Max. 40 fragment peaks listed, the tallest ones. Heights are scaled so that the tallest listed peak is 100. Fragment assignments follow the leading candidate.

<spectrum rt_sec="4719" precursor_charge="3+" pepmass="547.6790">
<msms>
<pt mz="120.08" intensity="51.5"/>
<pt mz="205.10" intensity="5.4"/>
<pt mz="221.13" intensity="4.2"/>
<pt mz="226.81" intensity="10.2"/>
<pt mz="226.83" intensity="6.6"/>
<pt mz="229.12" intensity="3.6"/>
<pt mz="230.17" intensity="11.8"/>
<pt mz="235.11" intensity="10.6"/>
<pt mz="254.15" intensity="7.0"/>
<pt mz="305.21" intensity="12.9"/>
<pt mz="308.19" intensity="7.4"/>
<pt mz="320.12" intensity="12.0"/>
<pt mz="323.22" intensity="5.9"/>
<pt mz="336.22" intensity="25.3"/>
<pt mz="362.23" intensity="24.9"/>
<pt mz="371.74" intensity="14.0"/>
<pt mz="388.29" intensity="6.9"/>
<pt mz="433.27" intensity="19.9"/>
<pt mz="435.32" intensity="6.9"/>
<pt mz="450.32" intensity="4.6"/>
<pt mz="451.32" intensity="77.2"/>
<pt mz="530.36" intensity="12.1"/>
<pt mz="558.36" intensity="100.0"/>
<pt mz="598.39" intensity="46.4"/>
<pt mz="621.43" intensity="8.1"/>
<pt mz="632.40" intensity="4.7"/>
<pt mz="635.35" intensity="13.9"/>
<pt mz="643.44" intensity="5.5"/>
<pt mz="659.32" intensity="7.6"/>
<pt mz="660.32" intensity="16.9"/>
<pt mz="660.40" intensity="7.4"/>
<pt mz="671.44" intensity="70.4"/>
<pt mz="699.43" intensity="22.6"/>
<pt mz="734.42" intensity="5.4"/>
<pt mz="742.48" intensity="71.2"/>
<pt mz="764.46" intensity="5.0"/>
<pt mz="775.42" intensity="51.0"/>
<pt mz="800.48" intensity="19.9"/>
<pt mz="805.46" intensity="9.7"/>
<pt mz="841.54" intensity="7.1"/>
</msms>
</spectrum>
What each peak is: 451.32 (y1) | 598.39 (y2) | 699.43 (y3) | 800.48 (y4) | 362.23 (b1) | 558.36 (b3) | 671.44 (b4) | 742.48 (b5) | 841.54 (b6) | 530.36 (a3) | 643.44 (a4) | 120.08 (immonium F) | 305.21 (tag ion)
Plausible peptides:
* [TMTpro]-GPVLAVTTFK[TMTpro] (confidence 99%)
PTMs: a TMTpro tag on the N-terminus and a TMTpro tag on K10
Error: -0.4 ppm
Intensity explained: 64%
Bonds covered: 8 of 9
Measured neutral mass: 1640.015 Da
Termini: one end was not made by the enzyme
Residues whose order the peaks leave open: P2-V3

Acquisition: Proteins were cut into peptides with trypsin. The measurements were made on Orbitrap Fusion Lumos.